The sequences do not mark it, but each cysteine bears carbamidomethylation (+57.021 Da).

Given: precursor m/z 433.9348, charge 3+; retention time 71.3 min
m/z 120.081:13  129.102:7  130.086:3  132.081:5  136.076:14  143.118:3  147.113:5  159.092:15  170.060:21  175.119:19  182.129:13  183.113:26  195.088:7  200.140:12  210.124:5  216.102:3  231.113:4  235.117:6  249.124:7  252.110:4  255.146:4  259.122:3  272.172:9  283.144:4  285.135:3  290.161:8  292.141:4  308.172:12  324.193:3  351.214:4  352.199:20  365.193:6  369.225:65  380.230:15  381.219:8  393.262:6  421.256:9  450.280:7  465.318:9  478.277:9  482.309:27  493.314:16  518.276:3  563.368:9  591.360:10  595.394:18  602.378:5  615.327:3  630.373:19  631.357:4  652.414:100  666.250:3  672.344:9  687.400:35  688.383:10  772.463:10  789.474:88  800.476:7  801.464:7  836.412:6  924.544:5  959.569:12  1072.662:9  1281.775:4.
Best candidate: QVLGIHGLIPPR
Confidence: 0.99
Chemical formula: C60H102N18O14; Monoisotopic mass: 1298.7823 Da; Intensity explained: 65%; Bonds covered: 8 of 11; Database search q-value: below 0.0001; Residues whose order the peaks leave open: Q1-V2, L3-I5
Assignments:
175.119: y1
195.088: internal HG
200.140: a2
210.124: b2-H2O
255.146: y2-NH3
272.172: y2
308.172: internal GIH
324.193: b3-NH3
351.214: y3-H2O
352.199: y3-NH3
365.193: internal GIHG
369.225: y3
380.230: b4-H2O
421.256: internal LGIH
482.309: y4
493.314: b5-H2O
595.394: y5
630.373: b6-H2O
631.357: b6-NH3
652.414: y6
687.400: b7-H2O
688.383: b7-NH3
789.474: y7
800.476: b8-H2O
801.464: b8-NH3
1072.662: y10

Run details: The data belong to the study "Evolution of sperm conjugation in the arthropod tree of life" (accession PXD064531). Protease used: trypsin. The spectra were recorded on Orbitrap Fusion Lumos.